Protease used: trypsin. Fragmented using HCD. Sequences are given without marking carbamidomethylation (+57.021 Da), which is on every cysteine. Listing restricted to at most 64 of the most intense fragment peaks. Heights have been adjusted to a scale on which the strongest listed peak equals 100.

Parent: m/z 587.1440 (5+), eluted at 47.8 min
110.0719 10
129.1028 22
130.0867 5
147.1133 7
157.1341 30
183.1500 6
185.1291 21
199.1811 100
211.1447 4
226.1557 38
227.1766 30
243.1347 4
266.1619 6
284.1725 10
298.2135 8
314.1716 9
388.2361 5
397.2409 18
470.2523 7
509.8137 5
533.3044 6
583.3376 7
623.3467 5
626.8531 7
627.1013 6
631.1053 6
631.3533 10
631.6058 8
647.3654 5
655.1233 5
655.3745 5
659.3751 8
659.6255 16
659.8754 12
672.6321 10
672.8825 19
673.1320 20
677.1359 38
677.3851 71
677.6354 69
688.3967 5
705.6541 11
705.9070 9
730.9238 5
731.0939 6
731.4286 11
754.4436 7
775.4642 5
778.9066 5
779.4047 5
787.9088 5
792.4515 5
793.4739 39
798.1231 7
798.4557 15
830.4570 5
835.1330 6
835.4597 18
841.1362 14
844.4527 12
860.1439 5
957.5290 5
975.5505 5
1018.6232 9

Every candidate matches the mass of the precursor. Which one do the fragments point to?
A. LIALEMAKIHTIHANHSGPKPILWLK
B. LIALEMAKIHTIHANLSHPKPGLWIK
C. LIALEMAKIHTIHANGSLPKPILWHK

Option C: LIALEMAKIHTIHANGSLPKPILWHK. b and y ion matches: 8 for A, 9 for B and 15 for C.

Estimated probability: 99%
Peak identities: imm. H 110.07; y1-H2O 129.10; y1-NH3 130.09; y1 147.11; a2 199.18; b2 227.18; y2-H2O 266.16; y2 284.17; b3 298.21; internal ALE 314.17; y6++ 397.24; y3 470.25; y8++ 509.81; y14+++ 533.30; y4 583.34; internal PILWH 647.37; y13++ 730.92; y20+++ 754.44; y6 793.47; y21+++ 798.12; y21+++ M+1 798.46; y22+++ 841.14; y8 1018.62